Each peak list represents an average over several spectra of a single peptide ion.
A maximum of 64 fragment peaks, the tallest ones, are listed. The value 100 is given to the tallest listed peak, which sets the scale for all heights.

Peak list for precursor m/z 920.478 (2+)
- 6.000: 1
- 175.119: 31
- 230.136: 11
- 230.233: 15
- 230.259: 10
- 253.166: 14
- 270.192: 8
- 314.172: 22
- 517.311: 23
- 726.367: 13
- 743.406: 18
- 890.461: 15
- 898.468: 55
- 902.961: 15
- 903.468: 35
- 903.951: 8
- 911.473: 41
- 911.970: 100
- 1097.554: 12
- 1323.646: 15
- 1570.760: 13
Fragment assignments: y1 (175.119); y4 (517.311); y6 (743.406); y14 (1570.760); b2 (270.192); b10 (1097.554); b12 (1323.646); b2-17 (253.166); parent-18^2+ (911.473); parent-17^2+ (911.970)
First choice: IRTQMSAAHTPEQITR
Reliability: high, 90%
Elemental formula: C76H130N26O25S
Calculated mass: 1838.9421 Da
Explained intensity: 58%
Backbone bonds with an ion: 4 of 15
From protein: 2-amino-3-ketobutyrate coenzyme A ligase (kbl, P0AB77)

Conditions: The origin of the sample is Escherichia coli. Tandem mass spectra were obtained by HCD.